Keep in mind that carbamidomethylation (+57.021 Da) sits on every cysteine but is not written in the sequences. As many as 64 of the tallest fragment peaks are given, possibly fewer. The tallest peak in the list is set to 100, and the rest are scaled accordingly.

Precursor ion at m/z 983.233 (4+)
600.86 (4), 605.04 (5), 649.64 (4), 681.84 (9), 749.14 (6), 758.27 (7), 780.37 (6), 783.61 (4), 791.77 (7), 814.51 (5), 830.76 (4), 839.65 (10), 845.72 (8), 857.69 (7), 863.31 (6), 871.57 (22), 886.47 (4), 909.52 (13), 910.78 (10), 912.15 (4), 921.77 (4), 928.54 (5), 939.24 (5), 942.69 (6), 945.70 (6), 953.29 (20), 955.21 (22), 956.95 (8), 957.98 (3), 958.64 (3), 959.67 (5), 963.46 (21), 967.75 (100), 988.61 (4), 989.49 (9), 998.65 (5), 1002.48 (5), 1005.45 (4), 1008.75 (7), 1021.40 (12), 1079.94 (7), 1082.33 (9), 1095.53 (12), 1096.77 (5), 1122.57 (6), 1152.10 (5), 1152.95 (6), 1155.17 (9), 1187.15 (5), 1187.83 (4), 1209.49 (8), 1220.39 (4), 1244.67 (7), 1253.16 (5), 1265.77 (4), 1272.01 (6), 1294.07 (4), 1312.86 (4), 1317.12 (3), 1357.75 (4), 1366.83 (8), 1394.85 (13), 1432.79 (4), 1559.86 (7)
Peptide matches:
1. DATSEAIRDWVTNVETTHYILGSVAGPHPYPM[Oxidation]MVR (confidence 0.50)
2. DATSEAIRDWVTNVETTHYILGSVAGPHPYPMM[Oxidation]VR (confidence 0.40)
Too few site-determining ions to place the modification firmly.
Annotated peaks, assuming the first: y7 = 909.52; b25(3+) = 910.78; y18(2+) = 1021.40; b19(2+) = 1095.53; b20(2+) = 1152.10; b11 = 1244.67; b29(2+) = 1559.86

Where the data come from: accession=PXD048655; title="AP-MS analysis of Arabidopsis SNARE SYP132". Organism: Arabidopsis thaliana. Conditions of this sample: material: plasma membrane fraction, GFP-trap co-immunoprecipitate. The protease used was trypsin. Fragmentation: CID; instrument: LTQ Orbitrap Elite. MS2 resolution: low (0.5 m/z tolerance).